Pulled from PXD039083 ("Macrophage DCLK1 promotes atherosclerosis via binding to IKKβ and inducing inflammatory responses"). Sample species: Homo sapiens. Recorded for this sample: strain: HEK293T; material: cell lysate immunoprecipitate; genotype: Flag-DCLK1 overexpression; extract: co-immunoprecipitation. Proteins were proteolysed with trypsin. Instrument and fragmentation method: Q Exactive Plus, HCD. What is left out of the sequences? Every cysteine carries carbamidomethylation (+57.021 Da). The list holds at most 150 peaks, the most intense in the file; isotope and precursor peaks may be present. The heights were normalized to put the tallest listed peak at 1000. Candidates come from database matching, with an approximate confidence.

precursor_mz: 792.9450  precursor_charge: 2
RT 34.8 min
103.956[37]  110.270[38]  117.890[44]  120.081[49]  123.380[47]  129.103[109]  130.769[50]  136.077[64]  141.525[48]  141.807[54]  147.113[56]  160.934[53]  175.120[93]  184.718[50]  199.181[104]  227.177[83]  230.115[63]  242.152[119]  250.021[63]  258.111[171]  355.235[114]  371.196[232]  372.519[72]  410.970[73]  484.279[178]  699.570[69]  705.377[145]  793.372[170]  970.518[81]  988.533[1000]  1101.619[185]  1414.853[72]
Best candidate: ILQELPSVSQETLK (probable, 90%)
PTMs: none; Formula: C70H121N17O24; Precursor error: -1.0 ppm; Intensity explained: 70%
Annotation: 129.10 -> y1-H2O; 147.11 -> y1; 199.18 -> a2; 227.18 -> b2; 230.12 -> int. QE-CO; 242.15 -> int. LQ; 258.11 -> int. QE; 355.24 -> b3; 371.20 -> int. LQE; 484.28 -> b4; 705.38 -> y6; 970.52 -> y9-H2O; 988.53 -> y9; 1101.62 -> y10